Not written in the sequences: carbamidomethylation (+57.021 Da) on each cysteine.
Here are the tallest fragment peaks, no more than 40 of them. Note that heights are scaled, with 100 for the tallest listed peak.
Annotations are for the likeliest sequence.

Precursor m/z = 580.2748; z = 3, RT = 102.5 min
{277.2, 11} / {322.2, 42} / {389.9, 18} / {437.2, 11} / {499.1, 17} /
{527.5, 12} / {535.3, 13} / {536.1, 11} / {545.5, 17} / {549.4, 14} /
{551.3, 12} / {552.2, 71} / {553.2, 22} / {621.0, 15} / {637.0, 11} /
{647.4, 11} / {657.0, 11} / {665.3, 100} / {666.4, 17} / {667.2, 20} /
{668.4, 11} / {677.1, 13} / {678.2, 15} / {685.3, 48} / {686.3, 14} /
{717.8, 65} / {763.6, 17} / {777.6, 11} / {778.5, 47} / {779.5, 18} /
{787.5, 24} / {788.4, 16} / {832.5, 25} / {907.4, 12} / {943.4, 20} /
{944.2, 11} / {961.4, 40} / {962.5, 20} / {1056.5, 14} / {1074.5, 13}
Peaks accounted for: 322.2 = y2, 961.4 = y7, 1074.5 = y8, 677.1 = y10^2, 665.3 = b5, 666.4 = b5 M+1, 962.5 = y7 M+1
Possible sequences:
#1 EQEDYIR(+10.01)DWTAHR(+10.01) [40%]
Precursor neutral mass: 1737.803 Da

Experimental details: The sample under study is from Homo sapiens. SILAC-labelled (light/medium/heavy) RPE-1 cells lysed in NP40 buffer; GFP nanotrap immunoisolation; pooled beads eluted in LDS buffer; SDS-PAGE separation; LC-MS/MS on LTQ Orbitrap Velos. Experimental condition: strain: RPE-1; material: cell lysate; extract: GFP nanotrap immunoprecipitation; silac channels: GFP (light), GFP-SNX3 (medium), GFP-SNX12 (heavy). Cleaved with trypsin. The instrument in this experiment was LTQ Orbitrap Velos; ions were fragmented by CID. Fragment masses are of low resolution, good to about 0.5 m/z.